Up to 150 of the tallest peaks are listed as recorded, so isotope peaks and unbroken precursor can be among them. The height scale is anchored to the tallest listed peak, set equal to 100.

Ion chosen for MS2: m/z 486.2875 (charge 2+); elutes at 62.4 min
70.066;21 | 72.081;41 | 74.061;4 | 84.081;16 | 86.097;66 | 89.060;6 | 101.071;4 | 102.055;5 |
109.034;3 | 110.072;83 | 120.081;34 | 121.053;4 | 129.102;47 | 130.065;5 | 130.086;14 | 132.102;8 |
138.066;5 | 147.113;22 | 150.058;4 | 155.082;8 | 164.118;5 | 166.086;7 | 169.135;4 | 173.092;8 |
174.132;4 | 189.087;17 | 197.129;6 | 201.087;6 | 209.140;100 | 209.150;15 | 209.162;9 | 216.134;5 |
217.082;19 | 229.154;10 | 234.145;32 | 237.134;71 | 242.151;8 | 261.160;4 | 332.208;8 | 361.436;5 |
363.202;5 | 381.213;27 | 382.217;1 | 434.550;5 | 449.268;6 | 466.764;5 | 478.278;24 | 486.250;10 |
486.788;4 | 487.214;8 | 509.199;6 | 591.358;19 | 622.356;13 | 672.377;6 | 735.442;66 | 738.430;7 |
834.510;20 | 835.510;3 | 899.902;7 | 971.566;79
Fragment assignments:
y1 +K	147.113
y2 +S	234.145
y3 +F	381.213
y6 +GAI	622.356
y7 +L	735.442
y8 +V	834.510
b2 +HV	237.134
b5 +LGA	478.278
b6 +I	591.358
b7 +F	738.430
y1-18	129.102
y1-17	130.086
y2-18	216.134
y3-18	363.202
b3-18	332.208
a2	209.140
precursor	971.566
int. LGA	242.151
int. IF	261.160
imm V	72.081
imm K-17	84.081
imm L/I	86.097
imm H	110.072
imm F	120.081
y3 iso1	382.217
y8 iso1	835.510
Possible sequences:
1. HVLGAIFSK (confidence 0.99)
Modifications: none
Chemical formula: C46H74N12O11
Error: +0.5 ppm
Intensity explained: 77%
Bonds covered: 7 of 8
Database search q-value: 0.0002
From protein: Heparan-sulfate 6-O-sulfotransferase 2 (HS6ST2, Q96MM7)
Residues: 128-136
Measured neutral mass: 970.560 Da

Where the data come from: The sample derives from Homo sapiens. Conditions of this sample: material: lung tumor tissue; clinical group: non-small cell lung carcinoma; extract: MHC class I immunoprecipitation (W6/32), eluted peptides. Protease digestion: not performed. The data come from orbitrap.